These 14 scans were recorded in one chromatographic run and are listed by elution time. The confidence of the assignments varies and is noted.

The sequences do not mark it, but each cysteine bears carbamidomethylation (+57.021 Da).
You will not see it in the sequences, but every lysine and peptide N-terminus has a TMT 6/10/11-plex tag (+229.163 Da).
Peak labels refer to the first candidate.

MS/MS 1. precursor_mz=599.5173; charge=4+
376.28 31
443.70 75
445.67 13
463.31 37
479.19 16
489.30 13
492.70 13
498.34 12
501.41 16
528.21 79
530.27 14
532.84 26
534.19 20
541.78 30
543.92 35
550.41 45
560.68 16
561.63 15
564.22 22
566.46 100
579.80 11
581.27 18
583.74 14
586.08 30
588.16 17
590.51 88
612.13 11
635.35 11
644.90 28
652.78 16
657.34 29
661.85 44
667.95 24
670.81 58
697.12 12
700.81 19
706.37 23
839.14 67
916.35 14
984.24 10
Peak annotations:
y1 +K	376.28
y2 +S	463.31
y3 +T	564.22
y7^2+	498.34
y8^2+ +S	541.78
y10^2+ +EE	670.81
y11^2+ +A	706.37
b3 +DGQ	530.27
b7	984.24
b10^2+ +AEE	657.34
b11^2+ +S	700.81
b15^2+	916.35
b9-H3PO4^2+	543.92
b9-H2O^2+	583.74
Peptide matches:
  DGQTDS(+79.97)AAEESSSQETSK - 0.55
  DGQT(+79.97)DSAAEESSSQETSK - 0.35
The doubt is over which residue is modified.

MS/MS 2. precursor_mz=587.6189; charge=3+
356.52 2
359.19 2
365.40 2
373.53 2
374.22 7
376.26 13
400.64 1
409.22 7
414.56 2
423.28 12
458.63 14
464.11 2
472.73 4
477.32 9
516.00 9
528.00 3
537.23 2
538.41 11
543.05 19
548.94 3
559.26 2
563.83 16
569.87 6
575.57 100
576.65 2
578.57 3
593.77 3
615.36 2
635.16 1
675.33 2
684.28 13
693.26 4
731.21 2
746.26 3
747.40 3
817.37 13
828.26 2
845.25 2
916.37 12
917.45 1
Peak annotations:
y1 +K	376.26
y2 +T	477.32
y4 +SS(+79.97)	731.21
y5 +N	845.25
y5^2+	423.28
y6^2+ +V	472.73
b5	746.26
b6 +A	817.37
b6^2+	409.22
b7 +V	916.37
b7^2+	458.63
b8^2+ +N	516.00
b11^2+ +SS(+79.97)T	693.26
y5-H3PO4^2+	374.22
y7-H3PO4	917.45
b10-H3PO4^2+	593.77
b11-H2O^2+	684.28
Peptide matches:
  SEANDAVNSS(+79.97)TK - 0.70
  SEANDAVNS(+79.97)STK - 0.25
The doubt is over which residue is modified.

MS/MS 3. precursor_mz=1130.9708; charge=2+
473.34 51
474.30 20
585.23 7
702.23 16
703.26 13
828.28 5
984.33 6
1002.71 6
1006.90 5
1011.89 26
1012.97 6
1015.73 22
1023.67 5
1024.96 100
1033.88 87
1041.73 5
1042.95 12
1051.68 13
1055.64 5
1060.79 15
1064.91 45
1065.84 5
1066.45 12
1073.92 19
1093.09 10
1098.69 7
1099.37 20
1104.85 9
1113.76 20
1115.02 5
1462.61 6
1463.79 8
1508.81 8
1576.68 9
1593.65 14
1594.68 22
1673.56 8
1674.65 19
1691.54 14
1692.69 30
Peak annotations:
y13	1674.65
b5	702.23
y13-H3PO4	1576.68
b7-H3PO4	828.28
y2 or b3	473.34
Peptide matches:
  GADNDGS(+79.97)GSESGYTT(+79.97)PK - 0.30
  GADNDGSGS(+79.97)ESGYTT(+79.97)PK - 0.25
  GADNDGSGSES(+79.97)GYTT(+79.97)PK - 0.05
  GADNDGSGSESGYT(+79.97)T(+79.97)PK - 0.05
  anything else - 0.35
The doubt is over which residue is modified.

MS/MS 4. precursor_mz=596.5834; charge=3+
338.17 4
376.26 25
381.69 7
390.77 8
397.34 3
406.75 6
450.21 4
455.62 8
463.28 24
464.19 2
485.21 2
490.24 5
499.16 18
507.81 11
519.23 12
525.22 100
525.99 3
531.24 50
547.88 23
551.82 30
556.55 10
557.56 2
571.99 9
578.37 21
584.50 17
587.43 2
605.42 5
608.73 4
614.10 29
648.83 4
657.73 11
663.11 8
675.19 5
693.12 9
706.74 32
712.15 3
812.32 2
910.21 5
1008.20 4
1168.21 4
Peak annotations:
y1 +K	376.26
y2 +S	463.28
y3 +D	578.37
y4 +D	693.12
y5^2+ +S	390.77
b1 +S(+79.97)	397.34
b4 +LSD	712.15
b6 +S(+79.97)E	1008.20
b9^2+ +SDD	663.11
b10^2+ +S	706.74
y4-H2O	675.19
y5-H2O^2+	381.69
b6-H3PO4	910.21
b8-H3PO4^2+	556.55
b10-H3PO4^2+	657.73
b6-H3PO4^2+ or y6^2+	455.62
b7-H3PO4^2+ or b3-H3PO4	499.16
b9-H3PO4^2+ or b4-H3PO4	614.10
y2 M+1	464.19
Peptide matches:
  S(+79.97)LSDS(+79.97)ESDDSK - 0.50
  SLS(+79.97)DS(+79.97)ESDDSK - 0.30
  S(+79.97)LSDSES(+79.97)DDSK - 0.05
  anything else - 0.15
The doubt is over which residue is modified.

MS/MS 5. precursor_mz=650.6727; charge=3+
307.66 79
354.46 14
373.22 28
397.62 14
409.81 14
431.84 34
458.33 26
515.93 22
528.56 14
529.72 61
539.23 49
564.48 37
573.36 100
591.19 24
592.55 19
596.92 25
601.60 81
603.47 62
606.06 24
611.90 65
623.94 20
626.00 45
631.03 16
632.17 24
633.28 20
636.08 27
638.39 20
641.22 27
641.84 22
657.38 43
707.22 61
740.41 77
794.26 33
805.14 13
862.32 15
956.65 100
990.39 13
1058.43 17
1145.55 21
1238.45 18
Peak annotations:
y3 +PTR	373.22
y7	805.14
b3^2+ +RID	307.66
b5 +FT	862.32
b5^2+	431.84
b7 +PV	1058.43
b7^2+	529.72
b8 +S	1145.55
b8^2+	573.36
b10^2+ +PA	657.38
y5-H3PO4	539.23
y8-H3PO4^2+	397.62
b8-H2O^2+	564.48
b12-H3PO4^2+	740.41
y7-H3PO4^2+ or y6^2+	354.46
Peptide matches:
  RIDFTPVSPAPS(+79.97)PTR - 0.99
Mods: phosphorylation on S12
Chemical formula: C81[13C]4H138N22[15N]O27P

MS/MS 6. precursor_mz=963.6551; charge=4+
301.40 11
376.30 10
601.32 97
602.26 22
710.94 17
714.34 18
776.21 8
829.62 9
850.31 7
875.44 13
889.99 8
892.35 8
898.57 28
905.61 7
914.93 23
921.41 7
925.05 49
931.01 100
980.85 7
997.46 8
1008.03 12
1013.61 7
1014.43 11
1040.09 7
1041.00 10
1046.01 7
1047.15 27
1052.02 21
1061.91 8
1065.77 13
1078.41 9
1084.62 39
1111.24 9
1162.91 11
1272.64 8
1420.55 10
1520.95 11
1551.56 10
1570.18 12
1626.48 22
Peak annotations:
y1 +K	376.30
y3 +PQ	601.32
y3^2+	301.40
y4 +I	714.34
b10	1420.55
b10^2+	710.94
b11 +M	1551.56
b11^2+	776.21
b16^2+	1111.24
b26^2+	1626.48
b13-H3PO4^2+	875.44
b15-H3PO4^2+	997.46
b16-H3PO4^2+	1061.91
b25-H3PO4^2+	1520.95
y3 M+1	602.26
Peptide matches:
  EVEEDSEDEEMS(+79.97)EDEEDDSSGEEVVIPQK - 0.85
  anything else - 0.15
Mods: phosphorylation on S12
Chemical formula: C147[13C]8H242N33[15N]2O74PS

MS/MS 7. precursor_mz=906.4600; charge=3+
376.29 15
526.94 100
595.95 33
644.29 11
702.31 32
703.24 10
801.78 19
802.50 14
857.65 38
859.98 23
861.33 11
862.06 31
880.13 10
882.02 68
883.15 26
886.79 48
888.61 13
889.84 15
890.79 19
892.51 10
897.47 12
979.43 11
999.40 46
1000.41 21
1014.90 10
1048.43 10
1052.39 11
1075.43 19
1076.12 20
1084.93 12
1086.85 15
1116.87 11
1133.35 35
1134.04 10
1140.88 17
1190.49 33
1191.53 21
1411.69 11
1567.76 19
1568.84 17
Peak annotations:
y1 +K	376.29
y3 +HM	644.29
y7	1052.39
y7^2+	526.94
y13^2+	859.98
b5	702.31
b8 +PAE	999.40
b12	1411.69
b15^2+ +SS(+79.97)P	882.02
y12-H2O^2+	802.50
b14-H3PO4	1567.76
y18-NH3^2+ or y18-H2O^2+	1084.93
b8 M+1	1000.41
b14-H3PO4 M+1	1568.84
Peptide matches:
  NTSGLPAEPESVSS(+79.97)PPTLHMK - 0.65
  NTSGLPAEPESVS(+79.97)SPPTLHMK - 0.20
  anything else - 0.15
The doubt is over which residue is modified.

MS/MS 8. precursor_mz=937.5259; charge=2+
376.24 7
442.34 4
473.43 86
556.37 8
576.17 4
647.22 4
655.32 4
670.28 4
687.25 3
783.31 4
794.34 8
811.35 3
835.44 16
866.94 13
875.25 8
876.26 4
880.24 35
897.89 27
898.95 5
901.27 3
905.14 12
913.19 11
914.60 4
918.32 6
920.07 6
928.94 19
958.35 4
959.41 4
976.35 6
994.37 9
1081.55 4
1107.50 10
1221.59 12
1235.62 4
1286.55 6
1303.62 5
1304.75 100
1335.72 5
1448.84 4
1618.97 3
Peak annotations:
y1 +K	376.24
y2 +P	473.43
b2 +VI	442.34
b5 +SGT	687.25
y4-H3PO4	655.32
y6-H3PO4	875.25
b11-H3PO4	1303.62
y6-H3PO4 M+1	876.26
Peptide matches:
  VISGTTLGYLS(+79.97)PK - 0.99
Mods: phosphorylation on S11
Chemical formula: C77[13C]8H143N16[15N]2O26P
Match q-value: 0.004

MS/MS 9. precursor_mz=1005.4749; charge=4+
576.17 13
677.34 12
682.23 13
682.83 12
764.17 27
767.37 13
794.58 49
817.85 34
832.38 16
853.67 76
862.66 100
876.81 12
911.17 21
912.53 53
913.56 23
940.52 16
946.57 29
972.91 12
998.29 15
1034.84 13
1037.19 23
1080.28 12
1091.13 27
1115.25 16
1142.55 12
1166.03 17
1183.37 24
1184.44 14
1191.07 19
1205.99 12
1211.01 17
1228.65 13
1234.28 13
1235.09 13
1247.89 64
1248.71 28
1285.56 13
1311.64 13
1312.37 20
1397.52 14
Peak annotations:
y6	576.17
y8 +ST	764.17
y10 +SF	998.29
y12 +GQ	1183.37
y14 +LT	1397.52
y20^2+	1034.84
y25^2+	1285.56
b10^2+	682.23
b14^2+	862.66
b20^2+	1191.07
b21^2+ +I	1247.89
b22^2+ +Q	1311.64
y9 or b15^2+	911.17
y12 M+1	1184.44
Peptide matches:
  STST(+79.97)PNVHMVSTTAPMDSNLIQLTGQSFSTDAAGSR - 0.30
  STSTPNVHMVS(+79.97)TTAPMDSNLIQLTGQSFSTDAAGSR - 0.15
  STS(+79.97)TPNVHMVSTTAPMDSNLIQLTGQSFSTDAAGSR - 0.10
  STSTPNVHMVSTTAPMDS(+79.97)NLIQLTGQSFSTDAAGSR - 0.05
  anything else - 0.40
The doubt is over which residue is modified.

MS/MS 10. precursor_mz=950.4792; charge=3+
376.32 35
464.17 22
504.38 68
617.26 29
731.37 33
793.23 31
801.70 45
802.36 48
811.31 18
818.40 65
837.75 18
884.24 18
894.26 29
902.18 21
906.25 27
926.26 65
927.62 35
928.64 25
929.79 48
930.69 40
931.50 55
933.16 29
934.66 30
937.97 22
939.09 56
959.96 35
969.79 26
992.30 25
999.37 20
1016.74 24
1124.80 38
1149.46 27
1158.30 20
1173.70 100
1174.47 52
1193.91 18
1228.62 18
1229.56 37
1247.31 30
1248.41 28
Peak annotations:
y1 +K	376.32
y2 +Q	504.38
y3 +I	617.26
y4 +N	731.37
y5 +S	818.40
y6 +L	931.50
y12^2+	802.36
y15^2+ +PSA	929.79
y19^2+	1193.91
b2 +YA	464.17
b5 +PSY	811.31
b6 +T(+79.97)	992.30
b9 +PSA	1247.31
b15^2+	959.96
b16^2+ +L	1016.74
b19^2+ +SNI	1173.70
b9-H3PO4	1149.46
b19-H3PO4^2+	1124.80
b20-H2O^2+	1228.62
b6-H3PO4 or b14-H2O^2+	894.26
b8-H2O or y8	1158.30
y20^2+ or b9-H2O	1229.56
b9 M+1	1248.41
Peptide matches:
  YAPSYT(+79.97)PSAPMDTNLLSNIQK - 0.65
  YAPS(+79.97)YTPSAPMDTNLLSNIQK - 0.30
  YAPSYTPS(+79.97)APMDTNLLSNIQK - 0.05
The doubt is over which residue is modified.

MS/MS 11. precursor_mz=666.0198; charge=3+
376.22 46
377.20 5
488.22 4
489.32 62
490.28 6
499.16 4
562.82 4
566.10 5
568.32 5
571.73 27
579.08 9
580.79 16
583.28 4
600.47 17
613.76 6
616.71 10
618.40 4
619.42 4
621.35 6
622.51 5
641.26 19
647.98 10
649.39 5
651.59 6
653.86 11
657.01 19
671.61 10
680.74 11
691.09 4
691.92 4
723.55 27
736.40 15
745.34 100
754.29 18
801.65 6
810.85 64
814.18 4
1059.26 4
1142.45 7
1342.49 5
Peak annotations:
y1 +K	376.22
y2 +L	489.32
y4 +SF	723.55
b7	1059.26
b8^2+ +T	580.79
b10^2+ +LS	680.74
b11^2+ +F	754.29
b12^2+ +L	810.85
y3-H2O	618.40
b3-H2O	499.16
b8-H2O	1142.45
b8-H2O^2+	571.73
b10-H2O	1342.49
b11-H2O^2+	745.34
y1 M+1	377.20
y2 M+1	490.28
Peptide matches:
  VSTPSDY(+79.97)TLSFLK - 0.25
  VSTPS(+79.97)DYTLSFLK - 0.20
  VST(+79.97)PSDYTLSFLK - 0.20
  VS(+79.97)TPSDYTLSFLK - 0.20
The doubt is over which residue is modified.

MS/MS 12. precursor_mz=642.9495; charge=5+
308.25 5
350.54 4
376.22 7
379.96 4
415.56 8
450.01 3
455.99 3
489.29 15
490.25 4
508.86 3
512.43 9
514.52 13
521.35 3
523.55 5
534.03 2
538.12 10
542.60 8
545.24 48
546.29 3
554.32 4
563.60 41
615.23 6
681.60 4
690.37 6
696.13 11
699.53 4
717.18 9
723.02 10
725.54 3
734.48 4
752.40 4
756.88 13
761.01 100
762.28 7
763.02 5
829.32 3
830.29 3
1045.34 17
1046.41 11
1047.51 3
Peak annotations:
y1 +K	376.22
y2 +L	489.29
y4 +PI	699.53
y8^2+	563.60
b5	829.32
b7 +SE	1045.34
b3-H2O	554.32
y2 M+1	490.25
b7 M+1	1046.41
Peptide matches:
  TQLWASEPGT(+79.97)PPLPTSLPSQNPILK - 0.70
  TQLWASEPGTPPLPTS(+79.97)LPSQNPILK - 0.10
  anything else - 0.20
The doubt is over which residue is modified.

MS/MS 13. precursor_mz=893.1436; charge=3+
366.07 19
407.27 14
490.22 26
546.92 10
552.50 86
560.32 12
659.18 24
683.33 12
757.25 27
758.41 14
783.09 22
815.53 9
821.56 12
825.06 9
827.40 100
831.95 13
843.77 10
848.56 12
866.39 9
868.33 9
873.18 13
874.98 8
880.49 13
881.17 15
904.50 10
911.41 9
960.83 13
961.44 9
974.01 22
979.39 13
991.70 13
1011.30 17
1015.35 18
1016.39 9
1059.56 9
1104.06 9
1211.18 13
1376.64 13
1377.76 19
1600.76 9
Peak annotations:
y3 +PSK	560.32
y5^2+ +PR	407.27
y12^2+	831.95
b4	659.18
b7 +IGW	1015.35
b12	1600.76
y7-H3PO4	979.39
y8-H3PO4^2+	546.92
y14-H3PO4^2+	904.50
y15-H3PO4^2+	960.83
y12-H3PO4^2+ or y11^2+	783.09
b7 M+1	1016.39
Peptide matches:
  NLSDIGWPVFEIPS(+79.97)PRPSK - 0.98
Mods: phosphorylation on S14
Chemical formula: C115[13C]8H192N27[15N]2O35P
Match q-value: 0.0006

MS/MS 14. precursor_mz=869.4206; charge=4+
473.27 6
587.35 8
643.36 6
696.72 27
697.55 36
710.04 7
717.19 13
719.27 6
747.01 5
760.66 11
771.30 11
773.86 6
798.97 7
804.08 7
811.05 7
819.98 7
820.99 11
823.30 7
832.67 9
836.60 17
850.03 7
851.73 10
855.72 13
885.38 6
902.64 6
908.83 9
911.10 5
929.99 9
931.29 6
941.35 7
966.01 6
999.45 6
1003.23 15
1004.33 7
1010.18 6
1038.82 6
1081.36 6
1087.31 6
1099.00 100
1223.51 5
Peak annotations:
y6	710.04
y7 +I	823.30
b6	804.08
b18^2+	1003.23
y15-H3PO4^2+	798.97
Peptide matches:
  TDVSTAATLAGSSNQFGS(+79.97)SVLGQYISDFSVR - 0.10
  TDVSTAATLAGSSNQFGSSVLGQYISDFS(+79.97)VR - 0.10
  TDVSTAATLAGSSNQFGSSVLGQYIS(+79.97)DFSVR - 0.10
  TDVSTAATLAGSSNQFGSS(+79.97)VLGQYISDFSVR - 0.10
  anything else - 0.60
The doubt is over which residue is modified.

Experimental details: The sample originates from Homo sapiens. The study examines how short (3 h) amino acid withdrawal remodels the phosphoproteome of cytosolic and nuclear fractions of HEK293T cells. Fractionated samples from fed and starved cells were combined by TMT labelling, enriched for phosphopeptides and split into high-pH fractions. The sample: strain: HEK293T; material: cells; extract: phosphopeptide enrichment (Fe-NTA); fraction: 1. The proteins were cleaved with trypsin. The peptide ions were fragmented by CID; the mass spectrometer was Orbitrap Fusion Lumos. Fragment masses are of low resolution, good to about 0.5 m/z.